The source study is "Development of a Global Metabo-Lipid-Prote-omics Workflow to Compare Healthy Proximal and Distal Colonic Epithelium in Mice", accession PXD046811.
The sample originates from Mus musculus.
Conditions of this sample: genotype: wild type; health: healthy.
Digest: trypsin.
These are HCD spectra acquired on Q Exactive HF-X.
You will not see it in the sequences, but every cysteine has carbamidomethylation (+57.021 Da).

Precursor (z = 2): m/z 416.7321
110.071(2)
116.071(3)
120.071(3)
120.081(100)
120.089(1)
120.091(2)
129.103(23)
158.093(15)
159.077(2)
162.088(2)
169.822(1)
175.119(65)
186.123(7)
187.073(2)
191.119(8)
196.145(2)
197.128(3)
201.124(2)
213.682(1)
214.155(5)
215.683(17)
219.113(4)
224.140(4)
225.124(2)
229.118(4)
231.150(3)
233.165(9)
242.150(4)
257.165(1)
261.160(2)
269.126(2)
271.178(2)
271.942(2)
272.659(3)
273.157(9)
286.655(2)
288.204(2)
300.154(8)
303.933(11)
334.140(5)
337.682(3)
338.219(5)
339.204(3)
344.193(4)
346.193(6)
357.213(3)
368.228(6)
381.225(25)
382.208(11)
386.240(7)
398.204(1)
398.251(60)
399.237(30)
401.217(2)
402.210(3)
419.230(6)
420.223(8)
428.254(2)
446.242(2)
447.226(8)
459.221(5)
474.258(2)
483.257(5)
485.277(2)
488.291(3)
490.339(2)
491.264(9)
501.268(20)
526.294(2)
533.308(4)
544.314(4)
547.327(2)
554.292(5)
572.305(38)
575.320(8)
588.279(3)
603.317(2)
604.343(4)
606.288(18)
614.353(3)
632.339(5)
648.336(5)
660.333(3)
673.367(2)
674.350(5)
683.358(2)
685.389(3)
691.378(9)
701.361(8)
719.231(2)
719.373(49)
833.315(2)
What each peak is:
y5 419.230
y7 +KG 604.343
y8 +D 719.373
b2 +LD 229.118
b3 +K 357.213
b5 +GS 501.268
b6 +A 572.305
b6^2 286.655
y1-18 129.103
y2-18 186.123
y5-18 401.217
y6-17 459.221
y8-18 701.361
b3-18 339.204
b5-18 483.257
b6-18 554.292
a2 201.124
KGS internal 273.157
KGSA internal 344.193
Peptide call: LDKGSAGGK (confidence 0.98)
PTMs: none | Chemical formula: C34H61N11O13 | Monoisotopic mass: 831.4450 Da | Explained intensity: 26% | Bond coverage: 6 of 8 | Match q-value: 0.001 | Observed mass: 831.450 Da